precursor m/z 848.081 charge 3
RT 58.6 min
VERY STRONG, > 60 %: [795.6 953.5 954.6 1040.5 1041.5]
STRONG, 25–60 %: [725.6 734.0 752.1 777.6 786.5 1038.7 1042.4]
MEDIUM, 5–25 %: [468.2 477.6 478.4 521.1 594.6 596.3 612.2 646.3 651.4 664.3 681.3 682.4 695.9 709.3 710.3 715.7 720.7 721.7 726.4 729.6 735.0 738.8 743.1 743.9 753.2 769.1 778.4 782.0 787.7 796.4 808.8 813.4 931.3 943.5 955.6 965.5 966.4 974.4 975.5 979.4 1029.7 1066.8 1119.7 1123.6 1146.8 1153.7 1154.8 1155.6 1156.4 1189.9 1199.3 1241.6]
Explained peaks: y_8 at 953.5; y_9 at 1040.5; b_16²⁺ at 795.6; b_16-H2O²⁺ at 786.5; b_15²⁺ at 752.1; y_17²⁺ at 931.3; y_5 at 596.3; b_7 at 682.4; y_18²⁺ or b_19²⁺ at 974.4; y_4 at 468.2; y_10 at 1153.7; b_21²⁺ at 1119.7; b_12²⁺ at 594.6; y_6 at 709.3; b_7-H2O at 664.3
Assignment: AHAITTSPYMGGDSLSPFLQYASK [0.99]
Modified residues: none; Molecular formula: C114H172N28O36S; Monoisotopic mass: 2541.2210 Da; Matched intensity: 32%; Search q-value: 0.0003; Precursor neutral mass: 2541.221 Da; Residues whose order the peaks leave open: A1-S7, P8-G12, D13-S14, P17-F18, A22-K24

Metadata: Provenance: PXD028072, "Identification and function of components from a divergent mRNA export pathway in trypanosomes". This one is from Trypanosoma cruzi Dm28c. Sample details: strain: Dm28c; treatment: pull-down bait TcSub2. enzyme=trypsin. Source instrument: LTQ Orbitrap XL ETD. Fragment m/z values are accurate only to about 0.5.